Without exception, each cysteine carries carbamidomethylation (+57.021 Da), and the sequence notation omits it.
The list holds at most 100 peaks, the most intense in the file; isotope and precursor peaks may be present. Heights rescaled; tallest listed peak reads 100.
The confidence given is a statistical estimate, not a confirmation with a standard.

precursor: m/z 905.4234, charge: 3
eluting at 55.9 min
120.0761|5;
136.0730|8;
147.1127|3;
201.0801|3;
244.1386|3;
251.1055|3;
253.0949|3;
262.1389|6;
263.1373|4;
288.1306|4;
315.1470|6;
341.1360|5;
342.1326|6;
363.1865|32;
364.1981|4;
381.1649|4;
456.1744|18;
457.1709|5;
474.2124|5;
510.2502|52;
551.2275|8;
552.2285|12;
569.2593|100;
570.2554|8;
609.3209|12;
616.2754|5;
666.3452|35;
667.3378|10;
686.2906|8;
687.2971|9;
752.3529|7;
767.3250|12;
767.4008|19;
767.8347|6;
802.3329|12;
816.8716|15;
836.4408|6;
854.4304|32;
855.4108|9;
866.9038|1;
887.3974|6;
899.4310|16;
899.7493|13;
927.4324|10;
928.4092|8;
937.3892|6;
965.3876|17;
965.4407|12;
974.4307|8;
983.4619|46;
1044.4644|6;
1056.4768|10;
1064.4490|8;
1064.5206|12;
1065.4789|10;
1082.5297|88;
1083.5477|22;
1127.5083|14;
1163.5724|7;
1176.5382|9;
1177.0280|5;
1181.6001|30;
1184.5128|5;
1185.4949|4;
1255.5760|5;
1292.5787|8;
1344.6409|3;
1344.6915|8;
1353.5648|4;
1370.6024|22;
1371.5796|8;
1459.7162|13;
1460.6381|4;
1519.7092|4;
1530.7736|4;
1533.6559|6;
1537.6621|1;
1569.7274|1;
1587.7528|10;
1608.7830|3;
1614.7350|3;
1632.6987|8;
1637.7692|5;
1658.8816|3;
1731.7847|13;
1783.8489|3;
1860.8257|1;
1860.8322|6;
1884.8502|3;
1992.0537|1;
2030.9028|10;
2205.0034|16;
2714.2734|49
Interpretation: NPEDIPW(+3.99)AEAGADYVVESTGVFTDK (0.85); else anything else (0.15)
PTMs: oxidation to kynurenine on W7; Elemental formula: C120H176N28O44; Calculated mass: 2713.2395 Da; Precursor mass error: +3.3 ppm; Explained intensity: 66%; Precursor neutral mass: 2713.248 Da; Residues the ladder does not order: N1-D4, P6-A8
Ion assignments:
147.1127,y1
262.1389,y2
363.1865,y3
510.2502,y4
609.3209,y5
666.3452,y6
767.4008,y7
854.4304,y8
983.4619,y9
1082.5297,y10
1181.6001,y11
1344.6915,y12
1459.7162,y13
1587.7528,y15
456.1744,b4
569.2593,b5
927.4324,b8
1056.4768,b9
1127.5083,b10
1184.5128,b11
1255.5760,b12
1370.6024,b13
1533.6559,b14
1632.6987,b15
1731.7847,b16
1860.8257,b17
2205.0034,b21
965.4407,y9-H2O
1064.5206,y10-H2O
1163.5724,y11-H2O
1569.7274,y15-H2O
552.2285,b5-NH3
1353.5648,b13-NH3
1614.7350,b15-H2O
2030.9028,b19-H2O
899.4310,parent-H2O+++
899.7493,parent-NH3+++
263.1373,int. YV
616.2754,int. PW(+3.99)AEAG
136.0730,imm(Y)

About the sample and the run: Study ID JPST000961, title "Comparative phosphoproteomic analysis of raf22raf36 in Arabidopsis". Sample species: Arabidopsis thaliana. Proteolysis: trypsin. MS instrument: TripleTOF 5600.